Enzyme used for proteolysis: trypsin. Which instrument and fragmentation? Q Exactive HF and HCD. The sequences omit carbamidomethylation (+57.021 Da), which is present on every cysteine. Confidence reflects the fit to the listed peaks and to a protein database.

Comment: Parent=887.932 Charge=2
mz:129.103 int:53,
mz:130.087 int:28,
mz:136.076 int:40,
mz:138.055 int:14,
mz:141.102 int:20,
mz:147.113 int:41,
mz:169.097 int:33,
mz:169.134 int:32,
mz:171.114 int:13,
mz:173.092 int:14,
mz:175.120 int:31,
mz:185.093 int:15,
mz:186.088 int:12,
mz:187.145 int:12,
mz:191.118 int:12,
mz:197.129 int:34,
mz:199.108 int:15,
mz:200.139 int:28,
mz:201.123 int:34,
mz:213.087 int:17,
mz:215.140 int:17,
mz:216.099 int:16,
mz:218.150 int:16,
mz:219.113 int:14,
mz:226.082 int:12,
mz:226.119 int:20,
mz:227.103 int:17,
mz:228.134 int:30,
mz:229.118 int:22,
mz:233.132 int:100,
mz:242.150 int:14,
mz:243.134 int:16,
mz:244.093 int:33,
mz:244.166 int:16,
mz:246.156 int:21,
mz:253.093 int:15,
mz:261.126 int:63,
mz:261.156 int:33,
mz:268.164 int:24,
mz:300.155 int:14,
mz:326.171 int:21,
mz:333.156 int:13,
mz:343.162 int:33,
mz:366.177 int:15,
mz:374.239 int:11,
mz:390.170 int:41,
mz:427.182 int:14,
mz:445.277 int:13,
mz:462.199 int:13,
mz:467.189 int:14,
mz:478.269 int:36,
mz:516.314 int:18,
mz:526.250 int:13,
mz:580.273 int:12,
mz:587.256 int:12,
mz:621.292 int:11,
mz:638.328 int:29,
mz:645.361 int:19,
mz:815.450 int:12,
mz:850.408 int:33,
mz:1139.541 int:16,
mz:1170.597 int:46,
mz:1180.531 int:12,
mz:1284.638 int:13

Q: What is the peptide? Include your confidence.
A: M(ox)IETNPEEAVEAALNK, 99%

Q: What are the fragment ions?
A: y1 at 147.11, y2 at 261.16, y3 at 374.24, y4 at 445.28, y5 at 516.31, y6 at 645.36, y8 at 815.45, y11 at 1170.60, y12 at 1284.64, b2 at 261.13, b3 at 390.17, y1-18 at 129.10, y1-17 at 130.09, b2-64 at 197.13, b3-64 at 326.17, b5-18 at 587.26, a2 at 233.13, internal EAV at 300.16, internal PEEA at 427.18, internal PEEAV at 526.25

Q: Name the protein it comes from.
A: FHA domain-containing protein (edc-4, A0A8S4QCB9, Caenorhabditis elegans), residues 696 to 711.

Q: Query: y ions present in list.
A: y1, y2, y3, y4, y5, y6, y8, y11 and y12.

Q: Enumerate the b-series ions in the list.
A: b2 and b3.